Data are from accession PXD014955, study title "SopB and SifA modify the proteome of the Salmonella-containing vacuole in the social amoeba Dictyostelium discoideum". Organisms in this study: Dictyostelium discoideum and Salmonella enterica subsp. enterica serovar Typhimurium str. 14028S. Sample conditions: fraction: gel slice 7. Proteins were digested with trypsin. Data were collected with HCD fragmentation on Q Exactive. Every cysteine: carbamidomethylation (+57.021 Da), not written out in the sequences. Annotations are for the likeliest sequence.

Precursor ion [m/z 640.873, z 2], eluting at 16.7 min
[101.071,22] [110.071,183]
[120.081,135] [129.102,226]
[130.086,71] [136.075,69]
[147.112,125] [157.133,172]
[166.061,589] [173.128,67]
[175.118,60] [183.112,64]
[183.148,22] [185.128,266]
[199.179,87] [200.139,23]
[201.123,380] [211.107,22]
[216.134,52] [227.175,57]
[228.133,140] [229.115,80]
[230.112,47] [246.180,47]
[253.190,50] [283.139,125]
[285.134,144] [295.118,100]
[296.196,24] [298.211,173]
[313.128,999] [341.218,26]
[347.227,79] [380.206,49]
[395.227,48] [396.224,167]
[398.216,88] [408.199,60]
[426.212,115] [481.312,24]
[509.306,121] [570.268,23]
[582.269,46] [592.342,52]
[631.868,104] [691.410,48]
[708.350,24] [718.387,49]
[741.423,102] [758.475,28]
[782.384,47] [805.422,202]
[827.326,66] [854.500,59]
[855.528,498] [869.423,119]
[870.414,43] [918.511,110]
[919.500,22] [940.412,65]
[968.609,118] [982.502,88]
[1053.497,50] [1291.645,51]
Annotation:
- 101.071: imm Q
- 110.071: imm H
- 120.081: imm F
- 129.102: y1-H2O
- 130.086: y1-NH3
- 147.112: y1
- 166.061: b1
- 173.128: int(TV-CO)
- 183.112: int(TV-H2O)
- 199.179: int(LI-CO)
- 201.123: int(TV)
- 227.175: int(LI)
- 246.180: y2
- 283.139: int(PGQ)
- 285.134: a2
- 295.118: b2-H2O
- 313.128: b2
- 347.227: y3
- 396.224: int(LPGQ)
- 398.216: a3
- 408.199: b3-H2O
- 426.212: b3
- 509.306: int(PGQLI)
- 631.868: precursor-H2O++
- 708.350: b6
- 758.475: y7
- 855.528: y8
- 968.609: y9
Match: [Formyl]-HFLPGQLITVK - 85%; none of these - 15%
PTMs: formylation on the N-terminus
Chemical formula: C61H97N15O15
Calculated mass: 1279.7289 Da
Explained intensity: 65%
Neutral mass: 1279.731 Da